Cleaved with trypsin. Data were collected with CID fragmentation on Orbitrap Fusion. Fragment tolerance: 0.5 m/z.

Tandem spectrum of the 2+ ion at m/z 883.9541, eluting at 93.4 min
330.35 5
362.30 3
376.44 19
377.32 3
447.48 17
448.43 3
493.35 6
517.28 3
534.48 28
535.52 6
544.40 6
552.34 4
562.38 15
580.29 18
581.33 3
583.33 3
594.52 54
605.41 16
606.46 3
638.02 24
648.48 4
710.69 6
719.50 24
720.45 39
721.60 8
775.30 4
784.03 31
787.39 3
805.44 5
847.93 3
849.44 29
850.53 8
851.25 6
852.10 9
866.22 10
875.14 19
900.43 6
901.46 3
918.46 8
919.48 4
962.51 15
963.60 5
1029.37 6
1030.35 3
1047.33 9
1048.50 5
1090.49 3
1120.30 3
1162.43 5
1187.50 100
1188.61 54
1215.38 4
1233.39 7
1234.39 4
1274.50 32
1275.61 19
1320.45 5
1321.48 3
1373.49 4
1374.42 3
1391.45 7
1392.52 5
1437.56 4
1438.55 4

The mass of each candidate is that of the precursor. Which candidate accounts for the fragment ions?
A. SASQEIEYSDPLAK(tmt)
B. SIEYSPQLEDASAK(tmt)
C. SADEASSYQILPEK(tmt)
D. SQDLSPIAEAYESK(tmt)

Selected: B, SIEYSPQLEDASAK(tmt).

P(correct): 0.99
What each peak is:
b3	330.35
y1	376.44
y1 13C	377.32
y2	447.48
y2 13C	448.43
b4	493.35
y3-NH3	517.28
y3	534.48
y3 13C	535.52
a5	552.34
b5-H2O	562.38
b5	580.29
b5 13C	581.33
y9++	594.52
y4	605.41
y4 13C	606.46
y10++	638.02
y11++	719.50
y5	720.45
y5 13C	721.60
y12++	784.03
b7-H2O	787.39
b7	805.44
y6	849.44
y6 13C	850.53
precursor-H2O++	875.14
b8-H2O	900.43
b8	918.46
b8 13C	919.48
y7	962.51
y7 13C	963.60
b9-H2O	1029.37
b9	1047.33
b9 13C	1048.50
y8	1090.49
b10	1162.43
y9	1187.50
y9 13C	1188.61
b11	1233.39
b11 13C	1234.39
y10	1274.50
y10 13C	1275.61
b12	1320.45
b12 13C	1321.48
b13-H2O	1373.49
b13-H2O 13C	1374.42
b13	1391.45
b13 13C	1392.52